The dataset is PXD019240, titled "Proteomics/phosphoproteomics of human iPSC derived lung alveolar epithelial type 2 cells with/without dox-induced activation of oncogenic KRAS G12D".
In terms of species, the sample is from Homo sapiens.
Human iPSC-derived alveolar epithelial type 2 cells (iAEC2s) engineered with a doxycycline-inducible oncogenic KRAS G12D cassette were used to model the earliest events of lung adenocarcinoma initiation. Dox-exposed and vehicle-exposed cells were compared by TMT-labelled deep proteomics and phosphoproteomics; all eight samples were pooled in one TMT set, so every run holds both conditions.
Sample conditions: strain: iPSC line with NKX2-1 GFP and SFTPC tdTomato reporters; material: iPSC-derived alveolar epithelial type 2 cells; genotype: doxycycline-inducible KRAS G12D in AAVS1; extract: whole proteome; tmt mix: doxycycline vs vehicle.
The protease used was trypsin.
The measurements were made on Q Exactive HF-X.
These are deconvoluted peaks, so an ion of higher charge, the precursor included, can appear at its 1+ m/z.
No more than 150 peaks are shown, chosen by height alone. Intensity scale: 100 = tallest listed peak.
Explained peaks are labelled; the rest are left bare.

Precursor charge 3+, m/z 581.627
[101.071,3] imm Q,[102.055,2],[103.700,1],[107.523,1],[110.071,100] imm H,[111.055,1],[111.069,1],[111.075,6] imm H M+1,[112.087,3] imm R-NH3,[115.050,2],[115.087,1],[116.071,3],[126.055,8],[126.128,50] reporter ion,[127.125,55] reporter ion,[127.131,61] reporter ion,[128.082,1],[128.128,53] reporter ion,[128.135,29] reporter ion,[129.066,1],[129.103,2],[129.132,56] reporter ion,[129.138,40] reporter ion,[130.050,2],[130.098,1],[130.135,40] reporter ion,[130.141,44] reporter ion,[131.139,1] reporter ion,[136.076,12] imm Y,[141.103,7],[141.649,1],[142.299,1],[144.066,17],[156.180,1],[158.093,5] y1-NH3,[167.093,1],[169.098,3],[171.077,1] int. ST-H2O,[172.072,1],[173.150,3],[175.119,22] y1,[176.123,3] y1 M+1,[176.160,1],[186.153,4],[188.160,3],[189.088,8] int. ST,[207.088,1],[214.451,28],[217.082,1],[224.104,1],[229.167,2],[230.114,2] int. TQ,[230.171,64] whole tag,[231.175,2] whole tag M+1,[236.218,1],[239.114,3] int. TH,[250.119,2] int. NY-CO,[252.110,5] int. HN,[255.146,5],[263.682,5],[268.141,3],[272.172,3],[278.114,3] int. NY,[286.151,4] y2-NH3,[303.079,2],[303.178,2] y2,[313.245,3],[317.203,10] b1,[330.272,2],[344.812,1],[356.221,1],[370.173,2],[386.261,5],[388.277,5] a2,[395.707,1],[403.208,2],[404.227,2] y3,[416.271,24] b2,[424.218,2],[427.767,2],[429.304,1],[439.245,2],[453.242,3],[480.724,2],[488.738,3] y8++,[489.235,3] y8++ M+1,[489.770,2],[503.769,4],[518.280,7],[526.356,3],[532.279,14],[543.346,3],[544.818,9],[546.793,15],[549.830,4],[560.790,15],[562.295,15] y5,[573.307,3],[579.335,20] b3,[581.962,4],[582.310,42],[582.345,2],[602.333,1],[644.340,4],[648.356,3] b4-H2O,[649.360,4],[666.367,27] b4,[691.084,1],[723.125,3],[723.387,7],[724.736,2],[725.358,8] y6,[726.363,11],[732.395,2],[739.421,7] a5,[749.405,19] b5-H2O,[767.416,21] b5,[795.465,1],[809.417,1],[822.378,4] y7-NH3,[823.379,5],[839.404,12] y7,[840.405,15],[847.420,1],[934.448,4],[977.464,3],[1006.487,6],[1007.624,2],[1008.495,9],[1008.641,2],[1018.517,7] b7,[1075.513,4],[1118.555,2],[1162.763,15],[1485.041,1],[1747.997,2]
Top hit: [+229.1629]-SVYSTHNYGTTQR - 99%
PTMs: a TMT 6/10/11-plex tag on the N-terminus
Elemental formula: C72[13C]4H116N21[15N]O25
Backbone bonds with an ion: 11 of 12
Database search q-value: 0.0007
Organism: Homo sapiens